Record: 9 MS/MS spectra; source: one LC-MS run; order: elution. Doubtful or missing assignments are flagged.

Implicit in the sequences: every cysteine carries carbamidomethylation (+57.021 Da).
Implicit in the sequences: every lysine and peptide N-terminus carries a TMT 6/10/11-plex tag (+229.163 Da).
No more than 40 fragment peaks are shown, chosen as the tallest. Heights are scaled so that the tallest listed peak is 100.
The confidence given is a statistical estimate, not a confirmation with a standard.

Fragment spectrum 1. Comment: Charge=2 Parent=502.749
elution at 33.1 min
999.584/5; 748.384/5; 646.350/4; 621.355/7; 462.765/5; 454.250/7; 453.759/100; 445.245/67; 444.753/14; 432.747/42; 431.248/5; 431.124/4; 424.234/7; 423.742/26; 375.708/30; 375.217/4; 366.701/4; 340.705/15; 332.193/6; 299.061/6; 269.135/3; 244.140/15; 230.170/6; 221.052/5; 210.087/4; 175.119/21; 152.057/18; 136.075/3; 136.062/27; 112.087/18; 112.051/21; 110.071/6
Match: unknown

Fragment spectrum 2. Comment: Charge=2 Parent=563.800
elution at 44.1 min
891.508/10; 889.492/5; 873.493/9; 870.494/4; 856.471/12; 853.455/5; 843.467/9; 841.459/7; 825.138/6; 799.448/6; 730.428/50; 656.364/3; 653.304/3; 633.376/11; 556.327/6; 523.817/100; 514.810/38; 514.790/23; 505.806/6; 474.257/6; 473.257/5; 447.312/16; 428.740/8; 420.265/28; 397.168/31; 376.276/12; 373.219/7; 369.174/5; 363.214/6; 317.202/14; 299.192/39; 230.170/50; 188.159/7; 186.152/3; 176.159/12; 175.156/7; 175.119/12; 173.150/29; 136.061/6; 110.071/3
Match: unassigned

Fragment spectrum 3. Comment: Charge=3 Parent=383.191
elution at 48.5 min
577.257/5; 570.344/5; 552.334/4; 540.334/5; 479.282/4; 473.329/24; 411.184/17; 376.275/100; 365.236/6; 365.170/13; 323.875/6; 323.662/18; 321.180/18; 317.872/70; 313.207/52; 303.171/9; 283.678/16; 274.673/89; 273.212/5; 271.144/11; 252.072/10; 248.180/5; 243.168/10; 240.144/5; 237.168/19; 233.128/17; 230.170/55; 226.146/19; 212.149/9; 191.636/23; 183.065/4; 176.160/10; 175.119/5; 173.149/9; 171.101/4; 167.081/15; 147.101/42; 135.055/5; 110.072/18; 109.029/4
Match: no reliable match

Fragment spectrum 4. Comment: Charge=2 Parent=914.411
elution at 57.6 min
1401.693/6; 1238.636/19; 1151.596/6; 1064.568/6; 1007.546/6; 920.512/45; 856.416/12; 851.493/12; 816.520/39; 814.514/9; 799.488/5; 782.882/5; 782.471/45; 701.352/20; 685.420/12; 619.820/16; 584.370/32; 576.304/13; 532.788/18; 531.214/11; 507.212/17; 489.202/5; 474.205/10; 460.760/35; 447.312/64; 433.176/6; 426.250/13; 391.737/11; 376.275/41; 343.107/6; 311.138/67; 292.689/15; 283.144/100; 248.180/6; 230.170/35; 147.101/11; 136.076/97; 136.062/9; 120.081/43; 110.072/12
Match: unassigned

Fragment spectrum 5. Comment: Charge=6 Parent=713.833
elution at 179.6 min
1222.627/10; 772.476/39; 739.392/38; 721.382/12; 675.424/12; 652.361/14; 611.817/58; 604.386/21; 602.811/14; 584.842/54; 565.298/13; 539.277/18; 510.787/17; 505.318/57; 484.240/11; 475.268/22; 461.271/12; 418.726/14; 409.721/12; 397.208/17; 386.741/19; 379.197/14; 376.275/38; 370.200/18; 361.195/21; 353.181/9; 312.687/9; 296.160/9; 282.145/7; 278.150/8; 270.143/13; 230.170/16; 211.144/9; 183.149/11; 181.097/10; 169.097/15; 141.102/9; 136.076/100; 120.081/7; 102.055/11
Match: GHDLSPLASDILTNTS[Phospho]GS[Phospho]M[Oxidation]DEGDDYLPPTTPAVEK
P(correct): 15%
Alternative assignments: GHDLSPLASDILT[Phospho]NTS[Phospho]GSM[Oxidation]DEGDDYLPPTTPAVEK, probability 10%; GHDLSPLASDILT[Phospho]NTSGS[Phospho]M[Oxidation]DEGDDYLPPTTPAVEK, probability 10%; GHDLSPLASDILTNT[Phospho]SGS[Phospho]M[Oxidation]DEGDDYLPPTTPAVEK, probability 10%
Annotated peaks (top candidate): 376.275 -> y1 | 505.318 -> y2 | 604.386 -> y3 | 675.424 -> y4 | 772.476 -> y5 | 386.741 -> y5^2+ | 584.842 -> y9^2+ | 539.277 -> b3 | 270.143 -> b3^2+ | 652.361 -> b4 | 739.392 -> b5 | 370.200 -> b5^2+ | 418.726 -> b6^2+ | 475.268 -> b7^2+ | 510.787 -> b8^2+ | 1222.627 -> b10 | 611.817 -> b10^2+ | 721.382 -> b5-H2O | 361.195 -> b5-H2O^2+ | 409.721 -> b6-H2O^2+ | 602.811 -> b10-H2O^2+ | 141.102 -> internal PA-CO | 169.097 -> internal PA | 183.149 -> internal PL-CO | 211.144 -> internal PL | 278.150 -> internal PPT-H2O | 296.160 -> internal PPT | 397.208 -> internal PPTT | 484.240 -> internal PLASD | 565.298 -> internal PPTTPA | 102.055 -> imm E | 136.076 -> imm Y | 230.170 -> cleaved tag

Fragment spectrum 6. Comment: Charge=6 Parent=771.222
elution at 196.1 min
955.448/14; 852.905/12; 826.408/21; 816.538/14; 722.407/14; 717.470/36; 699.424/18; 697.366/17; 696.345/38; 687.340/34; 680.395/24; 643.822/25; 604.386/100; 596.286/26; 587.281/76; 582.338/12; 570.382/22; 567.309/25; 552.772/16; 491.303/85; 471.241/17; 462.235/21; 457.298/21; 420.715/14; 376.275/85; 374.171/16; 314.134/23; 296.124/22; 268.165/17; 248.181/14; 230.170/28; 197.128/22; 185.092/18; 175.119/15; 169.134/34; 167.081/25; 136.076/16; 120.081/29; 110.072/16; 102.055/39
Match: unidentified

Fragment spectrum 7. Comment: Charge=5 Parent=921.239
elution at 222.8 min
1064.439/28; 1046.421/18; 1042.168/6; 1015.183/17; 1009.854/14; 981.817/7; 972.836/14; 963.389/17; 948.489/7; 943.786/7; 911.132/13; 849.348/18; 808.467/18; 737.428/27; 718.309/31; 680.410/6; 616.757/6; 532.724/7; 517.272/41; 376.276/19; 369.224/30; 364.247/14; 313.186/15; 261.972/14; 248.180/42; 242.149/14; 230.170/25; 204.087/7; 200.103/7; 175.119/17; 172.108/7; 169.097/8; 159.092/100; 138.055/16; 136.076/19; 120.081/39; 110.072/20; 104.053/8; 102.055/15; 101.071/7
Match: none found

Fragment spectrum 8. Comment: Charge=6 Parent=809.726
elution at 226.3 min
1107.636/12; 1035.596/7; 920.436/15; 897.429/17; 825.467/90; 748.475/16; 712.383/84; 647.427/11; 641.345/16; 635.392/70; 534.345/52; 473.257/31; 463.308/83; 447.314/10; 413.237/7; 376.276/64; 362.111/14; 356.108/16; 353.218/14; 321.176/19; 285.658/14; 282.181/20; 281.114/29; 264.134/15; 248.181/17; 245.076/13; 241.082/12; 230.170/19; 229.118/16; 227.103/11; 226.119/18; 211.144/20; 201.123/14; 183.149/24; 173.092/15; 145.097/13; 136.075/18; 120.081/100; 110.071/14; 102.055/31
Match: unknown

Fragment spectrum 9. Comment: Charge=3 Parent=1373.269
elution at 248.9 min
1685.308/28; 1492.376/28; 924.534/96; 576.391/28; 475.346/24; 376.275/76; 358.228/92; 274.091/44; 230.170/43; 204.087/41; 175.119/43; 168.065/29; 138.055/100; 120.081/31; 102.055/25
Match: no confident match

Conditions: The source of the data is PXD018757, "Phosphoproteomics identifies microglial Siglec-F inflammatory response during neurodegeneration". Organism(s): Mus musculus. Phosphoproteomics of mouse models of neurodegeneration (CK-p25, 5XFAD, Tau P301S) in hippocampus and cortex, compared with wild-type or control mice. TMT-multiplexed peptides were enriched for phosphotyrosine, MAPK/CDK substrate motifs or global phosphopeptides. Sample details: method: TMT labelled, phosphopeptide enrichment, LC-MS/MS. Digestion protease: trypsin. How were the ions fragmented? By HCD.